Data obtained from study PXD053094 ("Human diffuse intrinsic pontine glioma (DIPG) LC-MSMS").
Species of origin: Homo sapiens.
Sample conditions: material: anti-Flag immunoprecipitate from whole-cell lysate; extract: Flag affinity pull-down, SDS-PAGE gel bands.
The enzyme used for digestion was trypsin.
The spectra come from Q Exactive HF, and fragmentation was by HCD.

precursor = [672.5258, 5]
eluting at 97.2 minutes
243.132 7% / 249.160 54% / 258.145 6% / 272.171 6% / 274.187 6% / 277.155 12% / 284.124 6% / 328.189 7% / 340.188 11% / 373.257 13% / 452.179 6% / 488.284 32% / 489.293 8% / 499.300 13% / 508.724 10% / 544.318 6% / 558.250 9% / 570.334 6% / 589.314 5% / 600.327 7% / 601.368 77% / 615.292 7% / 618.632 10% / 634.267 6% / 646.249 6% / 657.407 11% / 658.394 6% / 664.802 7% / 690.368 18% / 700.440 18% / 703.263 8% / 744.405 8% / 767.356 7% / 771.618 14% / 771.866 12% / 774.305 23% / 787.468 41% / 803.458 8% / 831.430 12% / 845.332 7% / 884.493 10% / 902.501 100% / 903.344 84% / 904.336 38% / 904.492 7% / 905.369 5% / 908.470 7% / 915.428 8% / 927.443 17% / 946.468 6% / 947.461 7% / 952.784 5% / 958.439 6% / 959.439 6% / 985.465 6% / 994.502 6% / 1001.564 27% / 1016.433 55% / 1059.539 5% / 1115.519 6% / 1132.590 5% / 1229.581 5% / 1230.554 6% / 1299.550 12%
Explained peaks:
249.160	a2+
258.145	y2-H2O+
277.155	b2+
589.314	y5+
690.368	y6+
803.458	y7+
908.470	y16++
947.461	b8+
952.784	y25+++
Possible peptides:
1. YLPELMAEKDSLDPSFTHAMQLLTAEIEK, carrying a calcium ion in place of two protons (+37.947 Da) at an undetermined site (40%)
2. another sequence or form (60%)